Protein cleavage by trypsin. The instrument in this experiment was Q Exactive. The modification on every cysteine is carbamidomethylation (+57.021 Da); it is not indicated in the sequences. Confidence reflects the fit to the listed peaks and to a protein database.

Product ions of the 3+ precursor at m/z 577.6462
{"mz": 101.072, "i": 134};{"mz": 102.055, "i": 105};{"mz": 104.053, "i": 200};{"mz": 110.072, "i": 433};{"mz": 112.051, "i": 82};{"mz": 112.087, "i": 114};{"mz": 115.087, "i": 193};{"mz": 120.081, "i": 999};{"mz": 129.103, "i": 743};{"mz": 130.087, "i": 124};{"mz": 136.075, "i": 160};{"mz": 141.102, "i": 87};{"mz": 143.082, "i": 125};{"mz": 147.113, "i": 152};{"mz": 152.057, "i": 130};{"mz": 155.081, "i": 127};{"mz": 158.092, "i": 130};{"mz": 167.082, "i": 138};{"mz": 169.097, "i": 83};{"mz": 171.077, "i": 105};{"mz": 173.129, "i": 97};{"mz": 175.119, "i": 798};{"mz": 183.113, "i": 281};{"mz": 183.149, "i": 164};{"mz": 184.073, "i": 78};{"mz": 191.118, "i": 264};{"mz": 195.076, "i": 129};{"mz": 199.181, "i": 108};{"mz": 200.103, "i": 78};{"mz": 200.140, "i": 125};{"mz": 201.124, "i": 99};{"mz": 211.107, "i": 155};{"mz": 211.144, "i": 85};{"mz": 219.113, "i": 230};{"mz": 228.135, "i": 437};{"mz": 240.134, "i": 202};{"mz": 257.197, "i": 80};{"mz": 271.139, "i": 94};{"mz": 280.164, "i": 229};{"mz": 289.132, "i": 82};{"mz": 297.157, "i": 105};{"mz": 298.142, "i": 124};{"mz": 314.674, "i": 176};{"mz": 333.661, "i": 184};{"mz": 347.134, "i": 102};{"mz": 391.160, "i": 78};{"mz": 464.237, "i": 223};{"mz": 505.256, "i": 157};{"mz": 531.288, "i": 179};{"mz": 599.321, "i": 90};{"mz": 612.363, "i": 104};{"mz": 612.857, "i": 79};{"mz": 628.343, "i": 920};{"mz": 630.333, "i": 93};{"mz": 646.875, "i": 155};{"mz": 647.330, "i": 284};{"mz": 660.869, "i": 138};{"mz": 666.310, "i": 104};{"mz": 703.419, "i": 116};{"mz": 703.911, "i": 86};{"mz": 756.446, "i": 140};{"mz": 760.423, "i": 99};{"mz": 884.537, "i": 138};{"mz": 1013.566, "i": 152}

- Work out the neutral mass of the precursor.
  Multiplying (m/z − 1.00728) by 3 gives a neutral mass of 1729.917 Da.

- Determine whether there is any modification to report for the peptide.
  Yes (phosphorylation on S4).

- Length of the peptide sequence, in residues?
  15 residues in total.

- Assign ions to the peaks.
  y1 +R: 175.119
y5: 531.288
y6 +P: 628.343
y6 2+: 314.674
y7 +K: 756.446
y8 +K: 884.537
y9 +E: 1013.566
y11 2+ +PI: 612.363
b2 +LN: 228.135
y1-NH3: 158.092
y12-H3PO4 2+: 646.875
y13-H3PO4 2+: 703.419
y14-H3PO4 2+: 760.423
b2-NH3: 211.107
a2: 200.140
immonium E: 102.055
immonium R-NH3: 112.087

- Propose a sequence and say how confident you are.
  LNIS(+79.97)PIEKKPGLADR, probability 0.99

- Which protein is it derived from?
  Fso1 (so, Q7SDK1), residues 160 to 174.

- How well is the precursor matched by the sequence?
  Theoretical m/z = 577.6449, thus error = +2.3 ppm.

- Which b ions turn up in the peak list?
  b2.